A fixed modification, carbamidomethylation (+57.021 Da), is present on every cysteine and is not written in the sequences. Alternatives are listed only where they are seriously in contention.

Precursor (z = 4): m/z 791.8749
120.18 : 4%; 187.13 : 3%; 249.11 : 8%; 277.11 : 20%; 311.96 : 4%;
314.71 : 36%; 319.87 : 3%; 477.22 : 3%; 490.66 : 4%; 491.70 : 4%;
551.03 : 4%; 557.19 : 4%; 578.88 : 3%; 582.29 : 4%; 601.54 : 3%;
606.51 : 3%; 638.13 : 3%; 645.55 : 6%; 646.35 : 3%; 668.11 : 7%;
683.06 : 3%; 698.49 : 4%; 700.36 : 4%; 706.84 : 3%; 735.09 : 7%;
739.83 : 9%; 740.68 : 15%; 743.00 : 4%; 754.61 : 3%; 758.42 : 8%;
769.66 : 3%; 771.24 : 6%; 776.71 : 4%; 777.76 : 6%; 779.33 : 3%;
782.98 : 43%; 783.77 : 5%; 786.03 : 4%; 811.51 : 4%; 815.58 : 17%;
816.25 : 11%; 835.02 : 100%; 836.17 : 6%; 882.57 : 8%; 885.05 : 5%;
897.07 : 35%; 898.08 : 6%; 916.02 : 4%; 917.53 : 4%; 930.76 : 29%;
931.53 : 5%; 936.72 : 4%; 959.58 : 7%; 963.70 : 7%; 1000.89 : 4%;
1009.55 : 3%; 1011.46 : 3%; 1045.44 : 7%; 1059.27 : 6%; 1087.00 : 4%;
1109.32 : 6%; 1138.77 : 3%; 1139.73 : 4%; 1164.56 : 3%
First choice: FEVTWGVETDTDDAEGRPVETSDVRPTR (prob. 0.99)
Modifications: none | Theoretical neutral mass: 3163.4694 Da | Error: +0.3 ppm | Intensity explained: 51% | Cleavages seen: 8 of 27 | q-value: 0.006 | Protein match: tRNA pseudouridine synthase B (truB, A0A2N9AQS3) | Position in protein: 132-159
Peak identities:
120.18 : 4% (n/a); 187.13 : 3% (n/a); 249.11 : 8% (a2); 277.11 : 20% (b2); 311.96 : 4% (n/a);
314.71 : 36% (y5++); 319.87 : 3% (n/a); 477.22 : 3% (b4); 490.66 : 4% (n/a); 491.70 : 4% (n/a);
551.03 : 4% (n/a); 557.19 : 4% (n/a); 578.88 : 3% (n/a); 582.29 : 4% (n/a); 601.54 : 3% (n/a);
606.51 : 3% (n/a); 638.13 : 3% (n/a); 645.55 : 6% (n/a); 646.35 : 3% (n/a); 668.11 : 7% (n/a);
683.06 : 3% (n/a); 698.49 : 4% (n/a); 700.36 : 4% (n/a); 706.84 : 3% (n/a); 735.09 : 7% (n/a);
739.83 : 9% (y20+++); 740.68 : 15% (n/a); 743.00 : 4% (n/a); 754.61 : 3% (n/a); 758.42 : 8% (n/a);
769.66 : 3% (n/a); 771.24 : 6% (n/a); 776.71 : 4% (n/a); 777.76 : 6% (n/a); 779.33 : 3% (n/a);
782.98 : 43% (y21+++); 783.77 : 5% (n/a); 786.03 : 4% (n/a); 811.51 : 4% (n/a); 815.58 : 17% (n/a);
816.25 : 11% (n/a); 835.02 : 100% (y23+++); 836.17 : 6% (n/a); 882.57 : 8% (n/a); 885.05 : 5% (n/a);
897.07 : 35% (y24+++); 898.08 : 6% (n/a); 916.02 : 4% (n/a); 917.53 : 4% (n/a); 930.76 : 29% (y25+++);
931.53 : 5% (n/a); 936.72 : 4% (n/a); 959.58 : 7% (n/a); 963.70 : 7% (n/a); 1000.89 : 4% (n/a);
1009.55 : 3% (n/a); 1011.46 : 3% (n/a); 1045.44 : 7% (n/a); 1059.27 : 6% (n/a); 1087.00 : 4% (n/a);
1109.32 : 6% (n/a); 1138.77 : 3% (n/a); 1139.73 : 4% (n/a); 1164.56 : 3% (b10)

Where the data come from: Biological source: Methylorubrum extorquens PA1. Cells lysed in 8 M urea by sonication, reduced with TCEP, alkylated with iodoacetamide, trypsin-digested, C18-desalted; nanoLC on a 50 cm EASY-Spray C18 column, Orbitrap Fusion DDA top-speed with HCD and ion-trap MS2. Sample conditions: strain: PA1; material: bacterial cells. Protease for the digest: trypsin. Fragmentation by HCD; spectra measured on Orbitrap Fusion. Fragment masses are of low resolution, good to about 0.5 m/z.